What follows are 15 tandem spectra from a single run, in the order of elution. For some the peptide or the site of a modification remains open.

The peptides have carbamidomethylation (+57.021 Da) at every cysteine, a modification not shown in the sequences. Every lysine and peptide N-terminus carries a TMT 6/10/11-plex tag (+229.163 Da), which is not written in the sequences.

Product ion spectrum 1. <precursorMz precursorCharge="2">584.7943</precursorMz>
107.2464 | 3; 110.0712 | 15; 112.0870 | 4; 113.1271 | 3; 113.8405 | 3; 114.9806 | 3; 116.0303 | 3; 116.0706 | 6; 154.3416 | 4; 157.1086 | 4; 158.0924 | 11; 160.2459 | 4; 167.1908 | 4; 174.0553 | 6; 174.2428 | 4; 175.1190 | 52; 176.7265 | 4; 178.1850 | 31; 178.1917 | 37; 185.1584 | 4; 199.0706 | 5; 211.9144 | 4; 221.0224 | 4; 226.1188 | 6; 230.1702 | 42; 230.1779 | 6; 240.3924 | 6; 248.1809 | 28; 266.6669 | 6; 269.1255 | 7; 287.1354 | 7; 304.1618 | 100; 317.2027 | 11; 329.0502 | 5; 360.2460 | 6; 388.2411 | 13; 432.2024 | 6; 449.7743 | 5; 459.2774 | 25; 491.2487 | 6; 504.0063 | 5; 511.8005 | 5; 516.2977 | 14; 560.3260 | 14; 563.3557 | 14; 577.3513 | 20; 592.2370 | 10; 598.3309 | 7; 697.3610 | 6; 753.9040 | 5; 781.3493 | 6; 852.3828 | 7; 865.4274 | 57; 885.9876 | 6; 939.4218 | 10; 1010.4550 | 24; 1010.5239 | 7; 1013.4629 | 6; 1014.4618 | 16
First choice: SAATW(kyn)DER
Est. probability: 0.90
Precursor mass error: +1.5 ppm | Order taken from the database: W5-D6
Identified fragments: immonium R-NH3 (112.09), y1-H2O (157.11), y1-NH3 (158.09), y1 (175.12), cleaved tag (230.17), y2-NH3 (287.14), y2 (304.16), b1 (317.20), a2 (360.25), b2 (388.24), b3 (459.28), b4 (560.33), y4-NH3 (592.24), y6 (781.35), y7 (852.38), b6 (865.43)

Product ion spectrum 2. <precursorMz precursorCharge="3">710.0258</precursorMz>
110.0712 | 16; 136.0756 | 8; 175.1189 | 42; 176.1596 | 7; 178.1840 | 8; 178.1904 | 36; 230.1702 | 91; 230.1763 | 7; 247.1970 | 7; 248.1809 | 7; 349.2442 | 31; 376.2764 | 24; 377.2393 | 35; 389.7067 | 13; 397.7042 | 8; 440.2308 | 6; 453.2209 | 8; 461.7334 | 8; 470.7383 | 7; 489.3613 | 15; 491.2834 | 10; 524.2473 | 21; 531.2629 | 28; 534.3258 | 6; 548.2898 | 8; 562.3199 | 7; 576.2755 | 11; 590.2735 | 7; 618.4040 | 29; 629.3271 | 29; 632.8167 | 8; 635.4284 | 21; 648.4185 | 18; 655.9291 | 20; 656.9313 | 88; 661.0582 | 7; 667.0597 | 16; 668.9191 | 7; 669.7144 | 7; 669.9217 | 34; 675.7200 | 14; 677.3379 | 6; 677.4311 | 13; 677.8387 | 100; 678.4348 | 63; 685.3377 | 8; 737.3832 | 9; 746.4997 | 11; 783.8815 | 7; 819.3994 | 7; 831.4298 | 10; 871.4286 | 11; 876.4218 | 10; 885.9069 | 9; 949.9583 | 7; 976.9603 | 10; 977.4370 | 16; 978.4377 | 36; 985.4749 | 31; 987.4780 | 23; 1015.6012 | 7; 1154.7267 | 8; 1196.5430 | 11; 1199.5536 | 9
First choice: not identified

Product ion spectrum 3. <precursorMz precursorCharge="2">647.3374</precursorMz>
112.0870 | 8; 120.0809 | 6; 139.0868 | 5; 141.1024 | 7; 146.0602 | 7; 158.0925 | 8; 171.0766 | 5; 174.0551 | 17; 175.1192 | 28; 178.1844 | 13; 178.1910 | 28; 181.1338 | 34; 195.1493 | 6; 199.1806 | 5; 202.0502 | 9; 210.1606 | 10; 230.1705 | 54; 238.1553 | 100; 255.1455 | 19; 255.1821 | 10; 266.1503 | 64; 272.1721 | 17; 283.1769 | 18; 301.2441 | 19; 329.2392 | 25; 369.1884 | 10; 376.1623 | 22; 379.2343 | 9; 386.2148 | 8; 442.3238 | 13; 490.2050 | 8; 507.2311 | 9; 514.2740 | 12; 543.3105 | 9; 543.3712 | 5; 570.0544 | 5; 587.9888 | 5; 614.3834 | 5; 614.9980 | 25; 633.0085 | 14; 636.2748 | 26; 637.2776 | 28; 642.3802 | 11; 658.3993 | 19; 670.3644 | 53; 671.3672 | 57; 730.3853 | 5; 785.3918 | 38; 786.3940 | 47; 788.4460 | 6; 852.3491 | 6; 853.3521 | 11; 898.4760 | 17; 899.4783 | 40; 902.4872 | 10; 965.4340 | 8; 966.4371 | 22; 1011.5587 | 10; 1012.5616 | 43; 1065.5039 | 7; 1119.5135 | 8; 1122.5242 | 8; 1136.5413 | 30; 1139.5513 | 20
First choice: VITDENW(diox)R
Est. probability: 0.90
Precursor mass error: +3.0 ppm | Order taken from the database: N6-W7
Identified fragments: immonium R-NH3 (112.09), y1-NH3 (158.09), y1 (175.12), cleaved tag (230.17), a1 (301.24), b1 (329.24), y2-NH3 (376.16), b2 (442.32), y3-NH3 (490.21), y3 (507.23), b3 (543.37), y4 (636.27), b4 (658.40), y6 (852.35), y7 (965.43)

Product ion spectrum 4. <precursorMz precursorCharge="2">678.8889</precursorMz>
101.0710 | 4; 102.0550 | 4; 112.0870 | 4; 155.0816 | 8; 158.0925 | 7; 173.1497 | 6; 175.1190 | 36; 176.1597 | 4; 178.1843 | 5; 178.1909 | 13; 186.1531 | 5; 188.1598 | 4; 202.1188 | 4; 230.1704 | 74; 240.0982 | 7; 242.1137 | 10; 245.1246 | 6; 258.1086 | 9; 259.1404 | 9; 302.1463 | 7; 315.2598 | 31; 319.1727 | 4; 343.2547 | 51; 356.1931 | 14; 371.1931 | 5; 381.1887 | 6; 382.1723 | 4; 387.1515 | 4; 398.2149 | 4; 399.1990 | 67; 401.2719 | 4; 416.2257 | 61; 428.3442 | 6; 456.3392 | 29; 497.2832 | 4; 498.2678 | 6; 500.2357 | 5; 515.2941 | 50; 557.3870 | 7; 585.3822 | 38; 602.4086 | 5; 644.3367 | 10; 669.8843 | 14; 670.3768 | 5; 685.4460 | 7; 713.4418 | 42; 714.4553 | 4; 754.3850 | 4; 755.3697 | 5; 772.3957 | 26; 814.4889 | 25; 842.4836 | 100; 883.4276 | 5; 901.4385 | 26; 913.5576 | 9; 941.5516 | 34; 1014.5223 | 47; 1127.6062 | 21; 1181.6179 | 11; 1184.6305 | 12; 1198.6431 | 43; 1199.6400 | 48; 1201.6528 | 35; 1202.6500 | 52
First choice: LLEQEVPGSR
Est. probability: 0.99
Precursor mass error: +1.5 ppm | Order taken from the database: G8-S9
Identified fragments: immonium Q (101.07), immonium E (102.06), immonium R-NH3 (112.09), internal PG (155.08), y1-NH3 (158.09), y1 (175.12), cleaved tag (230.17), internal EQ-H2O (240.10), internal PGS (242.11), y2-NH3 (245.12), internal EQ (258.11), y3-NH3 (302.15), a1 (315.26), y3 (319.17), b1 (343.25), internal LEQ (371.19), internal EQE (387.15), y4-H2O (398.21), y4-NH3 (399.20), y4 (416.23), a2 (428.34), b2 (456.34), y5-H2O (497.28), y5-NH3 (498.27), internal LEQE (500.24), y5 (515.29), a3 (557.39), b3 (585.38), y6 (644.34), p-H2O^2 (669.88), p-NH3^2 (670.38), a4 (685.45), b4 (713.44), y7-H2O (754.39), y7-NH3 (755.37), y7 (772.40), a5 (814.49), b5 (842.48), y8-H2O (883.43), y8 (901.44), a6 (913.56), b6 (941.55), y9 (1014.52)

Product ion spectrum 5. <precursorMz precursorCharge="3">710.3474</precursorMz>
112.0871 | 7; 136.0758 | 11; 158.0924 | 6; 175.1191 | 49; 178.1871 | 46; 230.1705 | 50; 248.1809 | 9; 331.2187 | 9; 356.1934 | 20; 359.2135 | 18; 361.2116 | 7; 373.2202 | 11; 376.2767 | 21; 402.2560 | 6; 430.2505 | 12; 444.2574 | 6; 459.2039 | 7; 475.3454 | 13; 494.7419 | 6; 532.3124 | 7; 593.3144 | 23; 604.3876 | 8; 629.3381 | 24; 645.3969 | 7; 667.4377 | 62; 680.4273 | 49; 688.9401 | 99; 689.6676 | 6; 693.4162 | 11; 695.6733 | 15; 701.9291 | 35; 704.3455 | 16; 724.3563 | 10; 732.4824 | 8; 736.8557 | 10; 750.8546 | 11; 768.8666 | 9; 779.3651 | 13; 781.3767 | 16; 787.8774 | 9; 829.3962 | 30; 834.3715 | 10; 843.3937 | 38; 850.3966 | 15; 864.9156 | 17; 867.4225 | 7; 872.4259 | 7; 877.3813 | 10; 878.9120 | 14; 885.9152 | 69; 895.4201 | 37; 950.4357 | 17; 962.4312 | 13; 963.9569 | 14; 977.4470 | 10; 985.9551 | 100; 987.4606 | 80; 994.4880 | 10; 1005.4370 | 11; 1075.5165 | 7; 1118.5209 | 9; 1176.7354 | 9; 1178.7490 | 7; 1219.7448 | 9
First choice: EAYMGNVLQGGEGQAPTR with a sodium ion in place of a proton (+21.982 Da); the site is not settled
Est. probability: 0.90
Identified fragments: immonium R-NH3 (112.09), immonium Y (136.08), y1-NH3 (158.09), y1 (175.12), cleaved tag (230.17), a1 (331.22), y3-NH3 (356.19), b1 (359.21), y3 (373.22), a2 (402.26), b2 (430.25), y4 (444.26), b3 (593.31), y6 (629.34), p-H2O^3 (704.35), b4 (724.36), y15^2 (768.87), b5 (781.38), y16^2 (850.40), a6 (867.42), y9-NH3 (877.38), y17^2 (885.92), b6 (895.42), b7 (994.49), y10-NH3 (1005.44), y11-NH3 (1118.52)

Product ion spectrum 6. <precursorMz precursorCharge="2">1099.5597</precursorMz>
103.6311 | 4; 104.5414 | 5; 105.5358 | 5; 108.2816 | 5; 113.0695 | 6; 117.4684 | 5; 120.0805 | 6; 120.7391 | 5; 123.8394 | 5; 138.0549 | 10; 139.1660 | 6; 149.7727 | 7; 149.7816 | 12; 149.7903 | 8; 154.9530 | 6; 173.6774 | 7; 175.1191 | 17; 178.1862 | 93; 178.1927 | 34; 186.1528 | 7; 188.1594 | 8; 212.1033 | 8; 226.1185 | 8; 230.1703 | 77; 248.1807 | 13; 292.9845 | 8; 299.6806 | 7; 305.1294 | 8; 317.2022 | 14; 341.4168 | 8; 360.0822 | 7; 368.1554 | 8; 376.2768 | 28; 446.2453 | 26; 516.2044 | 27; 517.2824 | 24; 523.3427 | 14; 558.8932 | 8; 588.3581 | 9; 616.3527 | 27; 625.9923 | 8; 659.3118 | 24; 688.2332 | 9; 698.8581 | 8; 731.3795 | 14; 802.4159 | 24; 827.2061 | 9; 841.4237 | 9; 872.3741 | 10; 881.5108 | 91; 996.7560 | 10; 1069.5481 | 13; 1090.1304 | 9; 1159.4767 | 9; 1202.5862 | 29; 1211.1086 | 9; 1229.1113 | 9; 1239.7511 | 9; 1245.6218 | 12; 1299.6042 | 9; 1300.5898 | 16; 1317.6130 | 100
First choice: SEAVADREDDPNFFK
Est. probability: 0.99
Precursor mass error: -0.4 ppm | Order taken from the database: A5-D6, R7-D9, P11-F13
Identified fragments: immonium F (120.08), internal PN (212.10), cleaved tag (230.17), b1 (317.20), y1 (376.28), b2 (446.25), internal DRED (516.20), b3 (517.28), y2 (523.34), a4 (588.36), b4 (616.35), b10^2 (659.31), y9^2 (698.86), b6 (802.42), y12^2 (841.42), y5 (881.51), b8-H2O (1069.55), b9 (1202.59), b10-H2O (1299.60), b10-NH3 (1300.59), b10 (1317.61)

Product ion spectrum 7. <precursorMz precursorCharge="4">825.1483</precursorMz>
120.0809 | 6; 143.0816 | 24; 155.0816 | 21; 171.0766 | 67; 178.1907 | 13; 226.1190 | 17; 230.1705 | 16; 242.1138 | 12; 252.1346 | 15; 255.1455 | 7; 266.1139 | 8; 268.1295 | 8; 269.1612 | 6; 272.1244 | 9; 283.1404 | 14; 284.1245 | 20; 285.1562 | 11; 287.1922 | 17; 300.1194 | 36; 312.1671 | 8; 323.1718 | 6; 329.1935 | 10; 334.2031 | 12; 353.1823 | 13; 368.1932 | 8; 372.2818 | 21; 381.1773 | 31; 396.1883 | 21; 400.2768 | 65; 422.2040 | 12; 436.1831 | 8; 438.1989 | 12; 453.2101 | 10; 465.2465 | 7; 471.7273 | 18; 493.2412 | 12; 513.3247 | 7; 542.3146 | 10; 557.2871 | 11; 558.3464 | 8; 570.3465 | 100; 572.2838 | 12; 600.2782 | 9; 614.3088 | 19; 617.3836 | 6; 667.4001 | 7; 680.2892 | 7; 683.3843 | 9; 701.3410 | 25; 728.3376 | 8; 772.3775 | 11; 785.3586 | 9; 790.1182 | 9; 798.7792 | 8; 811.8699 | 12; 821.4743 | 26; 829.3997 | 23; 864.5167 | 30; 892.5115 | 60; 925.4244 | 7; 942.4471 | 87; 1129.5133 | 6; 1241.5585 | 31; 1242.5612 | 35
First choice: GLP(ox)GPPGAP(ox)GPQGFQGPPGEP(ox)GEP(ox)GASGPMGPR
Est. probability: 0.20
Close rivals: GLP(ox)GPPGAPGPQGFQGPP(ox)GEP(ox)GEP(ox)GASGPMGPR [0.15]
The peaks do not settle the modification site.
Identified fragments, taking the likeliest candidate: immonium F (120.08), internal P(ox)G-CO (143.08), internal GP (155.08), internal P(ox)G (171.08), internal PQ (226.12), cleaved tag (230.17), internal GAP(ox) (242.11), internal GPP (252.13), y2-NH3 (255.15), internal PGE-H2O (266.11), internal P(ox)GP (268.13), internal GPQ (283.14), internal PGE (284.12), b1 (287.19), internal GEP(ox) (300.12), y3-NH3 (312.17), internal PPGA (323.17), y3 (329.19), a2 (372.28), internal PPGE (381.18), internal P(ox)GPQ (396.19), b2 (400.28), internal P(ox)GPPG (422.20), internal P(ox)GPQG (453.21), y10^2 (471.73), internal P(ox)GPPGA (493.24), b3 (513.32), y5 (557.29), b4 (570.35), internal P(ox)GPQGF (600.28), y6 (614.31), b5 (667.40), y7 (701.34), y8 (772.38), b7 (821.47), y9 (829.40), a8 (864.52), b8 (892.51), y10-NH3 (925.42), y10 (942.45), y13 (1241.56), y13 iso1 (1242.56)

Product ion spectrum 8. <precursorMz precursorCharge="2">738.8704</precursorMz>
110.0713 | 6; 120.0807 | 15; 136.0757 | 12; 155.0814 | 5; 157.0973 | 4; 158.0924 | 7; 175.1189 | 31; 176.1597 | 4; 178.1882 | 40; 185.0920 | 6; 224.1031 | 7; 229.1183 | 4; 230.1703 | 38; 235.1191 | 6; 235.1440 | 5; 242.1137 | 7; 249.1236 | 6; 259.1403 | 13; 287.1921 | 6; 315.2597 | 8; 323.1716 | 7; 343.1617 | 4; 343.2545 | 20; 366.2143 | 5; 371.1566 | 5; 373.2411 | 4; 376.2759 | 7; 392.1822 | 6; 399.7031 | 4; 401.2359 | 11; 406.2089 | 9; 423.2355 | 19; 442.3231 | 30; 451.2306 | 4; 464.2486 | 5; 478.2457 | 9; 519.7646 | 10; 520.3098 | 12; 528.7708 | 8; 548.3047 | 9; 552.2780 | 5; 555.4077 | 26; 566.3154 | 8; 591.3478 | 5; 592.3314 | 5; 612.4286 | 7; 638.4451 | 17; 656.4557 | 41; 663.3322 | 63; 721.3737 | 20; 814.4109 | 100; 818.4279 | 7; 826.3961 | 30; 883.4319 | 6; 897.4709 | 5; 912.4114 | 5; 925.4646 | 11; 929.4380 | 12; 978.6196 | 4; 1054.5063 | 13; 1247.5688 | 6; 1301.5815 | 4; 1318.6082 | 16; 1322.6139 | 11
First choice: GNFN(deam)YVEFTR
Est. probability: 0.99
Precursor mass error: +1.0 ppm | Order taken from the database: F8-T9
Identified fragments: immonium F (120.08), immonium Y (136.08), y1-NH3 (158.09), y1 (175.12), internal VE (229.12), cleaved tag (230.17), internal FT (249.12), y2-NH3 (259.14), b1 (287.19), a2 (373.24), internal YVE (392.18), b2 (401.24), y3-NH3 (406.21), y3 (423.24), a3 (520.31), b3 (548.30), y4 (552.28), b4 (663.33), y6 (814.41), b5 (826.40), a6 (897.47), y7-NH3 (912.41), b6 (925.46), y7 (929.44), b7 (1054.51)

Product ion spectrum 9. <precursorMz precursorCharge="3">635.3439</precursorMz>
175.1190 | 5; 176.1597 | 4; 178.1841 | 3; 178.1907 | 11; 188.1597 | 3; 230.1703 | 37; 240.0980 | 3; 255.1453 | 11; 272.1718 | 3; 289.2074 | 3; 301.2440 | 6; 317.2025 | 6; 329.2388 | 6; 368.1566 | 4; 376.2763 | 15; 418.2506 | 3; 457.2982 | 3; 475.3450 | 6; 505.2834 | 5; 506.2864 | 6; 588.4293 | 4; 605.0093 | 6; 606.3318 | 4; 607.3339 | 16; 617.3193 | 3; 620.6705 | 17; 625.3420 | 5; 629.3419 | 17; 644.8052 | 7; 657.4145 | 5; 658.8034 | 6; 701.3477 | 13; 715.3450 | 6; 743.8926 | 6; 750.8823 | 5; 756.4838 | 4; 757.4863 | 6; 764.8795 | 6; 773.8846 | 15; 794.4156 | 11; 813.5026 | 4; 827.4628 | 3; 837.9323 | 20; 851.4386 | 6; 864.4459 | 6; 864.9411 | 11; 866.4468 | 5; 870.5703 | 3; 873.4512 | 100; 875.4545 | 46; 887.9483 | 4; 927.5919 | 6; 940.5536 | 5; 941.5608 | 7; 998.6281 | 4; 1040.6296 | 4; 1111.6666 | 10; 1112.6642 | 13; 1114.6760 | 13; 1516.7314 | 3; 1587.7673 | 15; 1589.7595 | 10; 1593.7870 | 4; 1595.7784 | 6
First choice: no peptide assigned

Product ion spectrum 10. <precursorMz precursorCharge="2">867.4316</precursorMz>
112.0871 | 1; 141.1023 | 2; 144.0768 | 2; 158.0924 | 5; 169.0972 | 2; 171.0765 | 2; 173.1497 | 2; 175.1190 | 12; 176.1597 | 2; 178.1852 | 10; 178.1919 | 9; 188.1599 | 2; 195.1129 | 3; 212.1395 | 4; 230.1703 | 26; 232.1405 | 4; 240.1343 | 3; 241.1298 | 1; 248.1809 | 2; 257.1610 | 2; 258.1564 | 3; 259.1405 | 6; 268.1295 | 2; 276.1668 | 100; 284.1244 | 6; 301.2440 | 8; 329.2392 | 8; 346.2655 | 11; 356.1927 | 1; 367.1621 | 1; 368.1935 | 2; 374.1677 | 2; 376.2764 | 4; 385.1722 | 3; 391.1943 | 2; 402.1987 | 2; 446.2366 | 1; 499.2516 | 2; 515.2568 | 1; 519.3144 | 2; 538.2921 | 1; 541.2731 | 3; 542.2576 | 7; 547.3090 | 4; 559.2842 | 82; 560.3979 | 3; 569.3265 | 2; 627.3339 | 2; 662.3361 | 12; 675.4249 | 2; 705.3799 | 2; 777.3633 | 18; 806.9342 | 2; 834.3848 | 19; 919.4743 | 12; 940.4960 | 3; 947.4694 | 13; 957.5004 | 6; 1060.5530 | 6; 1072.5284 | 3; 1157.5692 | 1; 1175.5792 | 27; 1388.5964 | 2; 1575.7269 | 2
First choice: VW(diox)DDGIIDPADTR
Est. probability: 0.90
Precursor mass error: +0.9 ppm | Order taken from the database: P9-A10
Identified fragments: immonium R-NH3 (112.09), internal PA-CO (141.10), y1-NH3 (158.09), internal PA (169.10), y1 (175.12), cleaved tag (230.17), y2-H2O (258.16), y2-NH3 (259.14), y2 (276.17), internal DPA (284.12), a1 (301.24), b1 (329.24), y3-NH3 (374.17), internal PADT (385.17), y3 (391.19), a2 (519.31), y5-H2O (541.27), y5-NH3 (542.26), b2 (547.31), y5 (559.28), b3 (662.34), b4 (777.36), b5 (834.38), a6 (919.47), b6 (947.47), y9 (957.50), b7 (1060.55), y10 (1072.53), b8-H2O (1157.57), b8 (1175.58), y12-NH3 (1388.60)

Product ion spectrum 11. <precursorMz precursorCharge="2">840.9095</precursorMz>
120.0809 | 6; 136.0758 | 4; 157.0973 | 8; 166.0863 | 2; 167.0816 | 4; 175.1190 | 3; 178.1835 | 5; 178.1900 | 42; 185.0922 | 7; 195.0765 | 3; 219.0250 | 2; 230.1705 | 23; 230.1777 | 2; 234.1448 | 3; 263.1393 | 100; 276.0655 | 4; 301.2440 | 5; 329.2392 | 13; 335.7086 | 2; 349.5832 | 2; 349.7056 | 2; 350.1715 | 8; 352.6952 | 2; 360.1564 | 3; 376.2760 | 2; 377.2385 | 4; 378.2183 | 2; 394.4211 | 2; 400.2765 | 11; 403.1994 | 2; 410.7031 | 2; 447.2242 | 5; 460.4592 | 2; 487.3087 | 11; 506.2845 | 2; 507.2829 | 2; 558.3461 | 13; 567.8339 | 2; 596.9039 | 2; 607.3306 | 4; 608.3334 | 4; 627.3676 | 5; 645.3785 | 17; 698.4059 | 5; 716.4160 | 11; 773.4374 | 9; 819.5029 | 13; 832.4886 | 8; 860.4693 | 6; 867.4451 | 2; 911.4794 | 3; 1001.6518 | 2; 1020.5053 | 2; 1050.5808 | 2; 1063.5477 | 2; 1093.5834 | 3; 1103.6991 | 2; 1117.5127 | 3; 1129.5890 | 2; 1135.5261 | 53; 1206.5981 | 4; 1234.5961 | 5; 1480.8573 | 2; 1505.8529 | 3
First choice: VASASAGSCDVPSPF
Est. probability: 0.99
Precursor mass error: +1.0 ppm | Order taken from the database: none
Identified fragments: immonium F (120.08), internal PS-CO (157.10), y1 (166.09), internal PS-H2O (167.08), internal PS (185.09), cleaved tag (230.17), y2 (263.14), internal CD (276.07), a1 (301.24), b1 (329.24), y3 (350.17), b2 (400.28), y4 (447.22), b3 (487.31), b4 (558.35), b5-H2O (627.37), b5 (645.38), b6-H2O (698.41), b6 (716.42), b7 (773.44), b8 (860.47), b9 (1020.51), b10-H2O (1117.51), b10 (1135.53), a11 (1206.60), b11 (1234.60)

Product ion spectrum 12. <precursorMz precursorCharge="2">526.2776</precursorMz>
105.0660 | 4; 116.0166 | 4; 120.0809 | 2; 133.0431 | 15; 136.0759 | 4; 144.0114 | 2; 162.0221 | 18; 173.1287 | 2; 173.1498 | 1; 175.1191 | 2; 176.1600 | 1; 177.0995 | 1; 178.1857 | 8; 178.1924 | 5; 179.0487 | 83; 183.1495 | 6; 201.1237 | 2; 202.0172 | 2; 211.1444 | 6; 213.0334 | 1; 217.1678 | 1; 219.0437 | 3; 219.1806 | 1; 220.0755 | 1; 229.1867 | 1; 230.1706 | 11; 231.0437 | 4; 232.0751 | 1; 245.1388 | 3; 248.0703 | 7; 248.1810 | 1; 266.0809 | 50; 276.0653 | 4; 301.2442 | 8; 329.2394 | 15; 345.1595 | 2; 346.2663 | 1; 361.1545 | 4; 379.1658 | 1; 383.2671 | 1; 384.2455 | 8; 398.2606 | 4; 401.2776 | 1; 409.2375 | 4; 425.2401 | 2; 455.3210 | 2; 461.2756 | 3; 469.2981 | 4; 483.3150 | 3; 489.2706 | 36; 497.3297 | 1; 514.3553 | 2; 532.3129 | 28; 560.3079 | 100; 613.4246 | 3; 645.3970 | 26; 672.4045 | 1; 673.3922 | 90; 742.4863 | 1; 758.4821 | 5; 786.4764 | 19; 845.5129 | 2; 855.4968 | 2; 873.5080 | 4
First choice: VCALLSC
Est. probability: 0.99
Precursor mass error: +0.2 ppm | Order taken from the database: none
Identified fragments: immonium C(cam) (133.04), internal LS-CO (173.13), y1 (179.05), internal LS (201.12), cleaved tag (230.17), internal CA (232.08), y2-H2O (248.07), y2 (266.08), a1 (301.24), b1 (329.24), internal CAL (345.16), y3-H2O (361.15), y3 (379.17), a2 (461.28), b2 (489.27), a3 (532.31), b3 (560.31), a4 (645.40), b4 (673.39), a5 (758.48), b5 (786.48), a6 (845.51), b6-H2O (855.50), b6 (873.51)

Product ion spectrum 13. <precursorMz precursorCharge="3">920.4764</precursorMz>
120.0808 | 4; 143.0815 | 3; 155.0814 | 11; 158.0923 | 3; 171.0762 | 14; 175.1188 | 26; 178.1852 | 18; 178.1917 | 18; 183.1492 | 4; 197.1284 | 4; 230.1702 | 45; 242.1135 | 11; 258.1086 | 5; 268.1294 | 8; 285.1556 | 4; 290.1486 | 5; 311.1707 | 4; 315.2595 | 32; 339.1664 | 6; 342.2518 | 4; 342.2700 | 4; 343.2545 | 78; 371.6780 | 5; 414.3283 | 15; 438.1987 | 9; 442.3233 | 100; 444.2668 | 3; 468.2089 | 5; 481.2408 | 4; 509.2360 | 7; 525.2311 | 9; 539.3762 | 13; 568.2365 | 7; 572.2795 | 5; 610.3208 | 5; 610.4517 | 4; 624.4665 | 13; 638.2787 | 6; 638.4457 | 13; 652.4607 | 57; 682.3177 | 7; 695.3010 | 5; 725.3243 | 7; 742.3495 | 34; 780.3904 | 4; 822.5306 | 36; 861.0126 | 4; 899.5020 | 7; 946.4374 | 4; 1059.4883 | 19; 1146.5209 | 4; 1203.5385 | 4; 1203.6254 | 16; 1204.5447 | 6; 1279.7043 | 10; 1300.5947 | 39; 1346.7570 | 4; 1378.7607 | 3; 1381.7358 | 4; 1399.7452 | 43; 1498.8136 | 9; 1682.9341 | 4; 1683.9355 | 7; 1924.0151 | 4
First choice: IVPLP(ox)GPP(ox)GAEGLPGSP(ox)GFP(ox)GPQGDR
Est. probability: 0.70
Identified fragments: immonium F (120.08), internal P(ox)G-CO (143.08), internal GP (155.08), y1-NH3 (158.09), internal P(ox)G (171.08), y1 (175.12), internal VP (197.13), cleaved tag (230.17), internal P(ox)GA (242.11), internal GAE (258.11), internal P(ox)GP (268.13), y2 (290.15), a1 (315.26), internal PP(ox)GA (339.17), b1 (343.25), y7^2 (371.68), a2 (414.33), internal P(ox)GPP(ox)G (438.20), b2 (442.32), internal PP(ox)GAE (468.21), internal P(ox)GPP(ox)GA (509.24), internal PP(ox)GAEG (525.23), b3 (539.38), internal P(ox)GPQGD (568.24), y5 (572.28), a4 (624.47), b4 (652.46), y7-NH3 (725.32), y7 (742.35), b6 (822.53), y9 (946.44), y10 (1059.49), y11 (1146.52), y12 (1203.54), y12 iso1 (1204.54), y13 (1300.59), b12 (1346.76), b16-H2O (1682.93), b16-H2O iso1 (1683.94)

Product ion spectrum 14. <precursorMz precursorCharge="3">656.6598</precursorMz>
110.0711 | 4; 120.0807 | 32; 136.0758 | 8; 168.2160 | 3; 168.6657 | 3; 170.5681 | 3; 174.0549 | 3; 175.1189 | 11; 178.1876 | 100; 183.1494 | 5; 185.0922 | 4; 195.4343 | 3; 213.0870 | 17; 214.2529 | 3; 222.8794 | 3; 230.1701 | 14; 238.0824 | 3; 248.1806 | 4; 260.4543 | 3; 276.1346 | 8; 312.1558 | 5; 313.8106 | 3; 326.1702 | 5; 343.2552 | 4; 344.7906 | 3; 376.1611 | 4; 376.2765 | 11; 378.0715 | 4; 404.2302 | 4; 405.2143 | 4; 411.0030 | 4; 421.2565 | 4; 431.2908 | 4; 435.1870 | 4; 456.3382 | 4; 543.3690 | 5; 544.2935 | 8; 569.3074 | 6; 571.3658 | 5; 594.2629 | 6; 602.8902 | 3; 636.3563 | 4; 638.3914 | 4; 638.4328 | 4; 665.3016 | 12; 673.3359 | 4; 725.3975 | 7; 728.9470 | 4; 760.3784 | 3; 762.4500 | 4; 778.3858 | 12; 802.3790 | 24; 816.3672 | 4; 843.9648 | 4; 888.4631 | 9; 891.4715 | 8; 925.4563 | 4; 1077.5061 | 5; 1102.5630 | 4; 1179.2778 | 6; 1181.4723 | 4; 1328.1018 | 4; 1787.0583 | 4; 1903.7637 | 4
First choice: QADEEFQILANSW(diox)R
Est. probability: 0.90
Precursor mass error: -0.6 ppm | Order taken from the database: Q1-D3, F6-Q7, N11-W13
Identified fragments: immonium F (120.08), y1 (175.12), cleaved tag (230.17), y2-NH3 (376.16), b3 (544.29), y4 (594.26), y5 (665.30), b4 (673.34), y6-H2O (760.38), y6 (778.39), b5 (802.38), y7 (891.47), b7 (1077.51)

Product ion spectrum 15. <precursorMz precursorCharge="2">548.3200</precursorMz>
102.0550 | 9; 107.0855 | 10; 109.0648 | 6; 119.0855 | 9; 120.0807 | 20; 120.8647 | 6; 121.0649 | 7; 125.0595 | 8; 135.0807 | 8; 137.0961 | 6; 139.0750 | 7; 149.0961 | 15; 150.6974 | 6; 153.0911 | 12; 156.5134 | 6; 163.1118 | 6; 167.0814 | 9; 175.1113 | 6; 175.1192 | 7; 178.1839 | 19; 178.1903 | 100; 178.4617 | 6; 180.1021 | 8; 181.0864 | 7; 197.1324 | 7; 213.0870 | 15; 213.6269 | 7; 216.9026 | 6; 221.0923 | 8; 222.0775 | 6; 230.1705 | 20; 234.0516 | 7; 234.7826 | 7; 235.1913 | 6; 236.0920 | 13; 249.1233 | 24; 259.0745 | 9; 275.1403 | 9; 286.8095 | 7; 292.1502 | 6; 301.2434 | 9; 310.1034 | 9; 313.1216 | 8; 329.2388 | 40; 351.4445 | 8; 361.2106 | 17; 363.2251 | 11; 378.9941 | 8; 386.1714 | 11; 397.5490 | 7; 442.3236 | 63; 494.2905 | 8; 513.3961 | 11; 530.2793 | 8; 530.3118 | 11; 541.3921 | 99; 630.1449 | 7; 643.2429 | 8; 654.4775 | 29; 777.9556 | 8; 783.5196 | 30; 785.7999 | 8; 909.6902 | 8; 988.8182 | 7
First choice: VLVLEM(ox)F
Est. probability: 0.95
Precursor mass error: +0.5 ppm | Order taken from the database: M6-F7
Identified fragments: immonium E (102.06), immonium F (120.08), cleaved tag (230.17), y2-CH4SO (249.12), a1 (301.24), y2 (313.12), b1 (329.24), b2 (442.32), a3 (513.40), b3 (541.39), b4 (654.48), b5 (783.52)

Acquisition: Sample species: Homo sapiens. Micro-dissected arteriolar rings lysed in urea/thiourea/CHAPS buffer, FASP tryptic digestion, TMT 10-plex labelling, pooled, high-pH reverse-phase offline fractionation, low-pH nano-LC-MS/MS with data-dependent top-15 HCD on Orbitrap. The peptides result from digestion with trypsin. The instrument in this experiment was Q Exactive; ions were fragmented by HCD.